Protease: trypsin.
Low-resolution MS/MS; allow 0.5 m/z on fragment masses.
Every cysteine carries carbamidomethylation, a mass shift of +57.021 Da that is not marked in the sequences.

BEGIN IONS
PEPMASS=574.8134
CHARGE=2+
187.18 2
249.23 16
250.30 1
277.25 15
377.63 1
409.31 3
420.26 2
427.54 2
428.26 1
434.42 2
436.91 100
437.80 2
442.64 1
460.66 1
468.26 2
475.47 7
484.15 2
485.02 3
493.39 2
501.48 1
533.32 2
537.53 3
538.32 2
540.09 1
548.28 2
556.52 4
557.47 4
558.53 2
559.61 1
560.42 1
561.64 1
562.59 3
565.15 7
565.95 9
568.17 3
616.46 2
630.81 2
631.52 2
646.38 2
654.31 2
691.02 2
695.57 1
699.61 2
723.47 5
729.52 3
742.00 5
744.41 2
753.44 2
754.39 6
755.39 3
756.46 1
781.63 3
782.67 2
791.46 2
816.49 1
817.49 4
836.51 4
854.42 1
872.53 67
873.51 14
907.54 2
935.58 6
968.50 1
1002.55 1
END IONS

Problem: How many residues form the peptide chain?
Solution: 10 amino acid residues.

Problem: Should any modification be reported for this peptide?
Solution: Nope.

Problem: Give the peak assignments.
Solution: 420.26 (y4) | 872.53 (y8) | 436.91 (y8^2) | 277.25 (b2 +YL) | 616.46 (b5 +PEL) | 729.52 (b6 +I) | 249.23 (a2) | 475.47 (a4) | 565.95 (precursor-18^2)

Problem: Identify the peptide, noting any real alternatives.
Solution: YLPELISGEK
Match confidence: 99%

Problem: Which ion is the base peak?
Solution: Peak m/z 436.91 -> y8^2: the last 8 residues (PELISGEK), charge 2+.

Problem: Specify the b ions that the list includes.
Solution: b2, b5 and b6.